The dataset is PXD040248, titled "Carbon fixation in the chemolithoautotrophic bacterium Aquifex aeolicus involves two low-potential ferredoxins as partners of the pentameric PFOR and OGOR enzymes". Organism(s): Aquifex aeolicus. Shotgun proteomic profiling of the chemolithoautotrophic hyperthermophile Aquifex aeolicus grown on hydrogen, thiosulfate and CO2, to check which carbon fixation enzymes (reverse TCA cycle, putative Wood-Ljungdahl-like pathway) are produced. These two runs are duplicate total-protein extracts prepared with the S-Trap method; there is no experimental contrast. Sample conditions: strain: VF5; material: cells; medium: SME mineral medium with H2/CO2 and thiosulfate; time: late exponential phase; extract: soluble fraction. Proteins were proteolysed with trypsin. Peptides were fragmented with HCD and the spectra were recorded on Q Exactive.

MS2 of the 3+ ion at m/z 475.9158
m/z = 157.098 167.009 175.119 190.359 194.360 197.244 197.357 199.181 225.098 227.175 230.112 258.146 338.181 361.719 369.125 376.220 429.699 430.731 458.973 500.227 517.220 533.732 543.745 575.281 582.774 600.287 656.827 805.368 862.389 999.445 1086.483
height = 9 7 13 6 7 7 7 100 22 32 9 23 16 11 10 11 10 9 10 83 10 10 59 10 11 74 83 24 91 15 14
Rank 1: ILLSHGGGGEETQK
Confidence: firm
Elemental formula: C60H100N18O22; Theoretical neutral mass: 1424.7260 Da; Mass error: -0.3 ppm; Intensity explained: 82%; Bond coverage: 7 of 13; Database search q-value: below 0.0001; Source protein: Hydrogenase expression/formation protein (hypE, O67132); Position in protein: 4-17; Taxon: Aquifex aeolicus; Order not fixed by the main ion series: G7-E11, T12-K14
Peak annotations:
| m/z | ion |
|---|---|
| 376.220 | y3 |
| 805.368 | y8 |
| 862.389 | y9 |
| 999.445 | y10 |
| 500.227 | y10^2+ |
| 1086.483 | y11 |
| 543.745 | y11^2+ |
| 600.287 | y12^2+ |
| 656.827 | y13^2+ |
| 227.175 | b2 |
| 258.146 | y2-NH3 |
| 199.181 | a2 |
| 225.098 | internal-SH |
| 230.112 | internal-TQ |
| 338.181 | internal-LSH |